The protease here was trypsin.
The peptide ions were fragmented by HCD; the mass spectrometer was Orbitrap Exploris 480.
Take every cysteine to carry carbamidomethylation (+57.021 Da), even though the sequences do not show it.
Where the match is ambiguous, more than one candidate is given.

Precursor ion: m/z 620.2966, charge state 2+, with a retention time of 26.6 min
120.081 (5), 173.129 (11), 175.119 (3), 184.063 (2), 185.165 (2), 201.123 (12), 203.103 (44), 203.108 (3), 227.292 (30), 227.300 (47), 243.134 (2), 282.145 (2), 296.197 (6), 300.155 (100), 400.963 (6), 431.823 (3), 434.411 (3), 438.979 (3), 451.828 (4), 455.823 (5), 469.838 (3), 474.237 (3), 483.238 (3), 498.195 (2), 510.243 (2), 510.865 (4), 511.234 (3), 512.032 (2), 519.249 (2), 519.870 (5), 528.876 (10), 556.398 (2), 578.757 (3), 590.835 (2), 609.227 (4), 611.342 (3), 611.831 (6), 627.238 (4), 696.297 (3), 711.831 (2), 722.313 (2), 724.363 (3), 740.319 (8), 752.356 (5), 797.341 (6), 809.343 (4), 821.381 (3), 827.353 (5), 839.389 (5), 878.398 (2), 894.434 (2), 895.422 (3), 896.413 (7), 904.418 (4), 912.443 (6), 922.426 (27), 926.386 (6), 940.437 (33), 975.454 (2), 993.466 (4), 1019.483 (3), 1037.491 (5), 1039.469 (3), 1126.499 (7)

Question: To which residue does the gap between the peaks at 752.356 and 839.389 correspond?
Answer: The peaks are 87.033 apart, matching serine (S) with residue mass 87.032.

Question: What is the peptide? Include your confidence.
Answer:
* LSLEGDHSTPPS	firm, 99%

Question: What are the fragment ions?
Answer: 203.10: y2 | 300.16: y3 | 740.32: y7 | 797.34: y8 | 926.39: y9 | 1039.47: y10 | 1126.50: y11 | 201.12: b2 | 752.36: b7 | 839.39: b8 | 940.44: b9 | 1037.49: b10 | 519.25: b10++ | 282.15: y3-H2O | 722.31: y7-H2O | 511.23: y10-H2O++ | 296.20: b3-H2O | 821.38: b8-H2O | 922.43: b9-H2O | 1019.48: b10-H2O | 510.24: b10-H2O++ | 173.13: a2 | 724.36: a7 | 912.44: a9 | 243.13: int(LE)

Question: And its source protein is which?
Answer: Annexin A2 (ANXA2, P07355), residues 11 to 22; number of other genes with the same peptide: 1.

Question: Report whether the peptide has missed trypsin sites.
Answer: Zero.

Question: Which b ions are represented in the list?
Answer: b2, b7, b8, b9 and b10.